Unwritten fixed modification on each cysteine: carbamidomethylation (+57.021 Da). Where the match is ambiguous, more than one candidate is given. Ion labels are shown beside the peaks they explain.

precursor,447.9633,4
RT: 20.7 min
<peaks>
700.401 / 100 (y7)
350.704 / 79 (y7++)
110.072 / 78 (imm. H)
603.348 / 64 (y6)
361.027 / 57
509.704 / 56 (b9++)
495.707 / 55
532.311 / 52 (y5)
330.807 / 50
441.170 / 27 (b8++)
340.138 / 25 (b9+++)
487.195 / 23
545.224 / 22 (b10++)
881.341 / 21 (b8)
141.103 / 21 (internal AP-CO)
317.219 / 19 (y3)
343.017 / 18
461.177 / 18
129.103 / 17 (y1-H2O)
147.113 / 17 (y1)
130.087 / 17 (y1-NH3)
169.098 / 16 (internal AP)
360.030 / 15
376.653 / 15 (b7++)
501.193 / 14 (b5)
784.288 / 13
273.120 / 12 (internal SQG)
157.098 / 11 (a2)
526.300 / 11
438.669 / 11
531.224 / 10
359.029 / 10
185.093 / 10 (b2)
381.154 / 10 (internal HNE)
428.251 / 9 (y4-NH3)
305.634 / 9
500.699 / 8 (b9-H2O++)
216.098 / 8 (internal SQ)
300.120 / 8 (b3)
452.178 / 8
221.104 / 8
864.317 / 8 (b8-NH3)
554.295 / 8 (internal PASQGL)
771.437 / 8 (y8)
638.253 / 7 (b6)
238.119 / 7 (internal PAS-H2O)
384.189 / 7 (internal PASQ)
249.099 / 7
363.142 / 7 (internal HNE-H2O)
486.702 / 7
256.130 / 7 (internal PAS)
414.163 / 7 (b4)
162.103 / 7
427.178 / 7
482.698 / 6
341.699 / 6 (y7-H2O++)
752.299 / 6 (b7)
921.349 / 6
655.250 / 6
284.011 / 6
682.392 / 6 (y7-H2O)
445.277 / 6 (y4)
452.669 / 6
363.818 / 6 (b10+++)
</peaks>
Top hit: PSDNSHNEHAPASQGLK [99%]
Modified residues: none
Chemical formula: C73H113N25O28
Precursor error: +3.0 ppm
Share of listed intensity explained: 69%
Cleavages seen: 14 of 16
Source protein: Leukocyte-associated immunoglobulin-like receptor 1 (LAIR1, Q6GTX8)
Organism: Homo sapiens
Neutral mass: 1787.824 Da
Order not fixed by the main ion series: P1-S2, G15-L16

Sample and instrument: The sample material stems from Homo sapiens. The proteins were cleaved with trypsin. Fragmentation was done with HCD.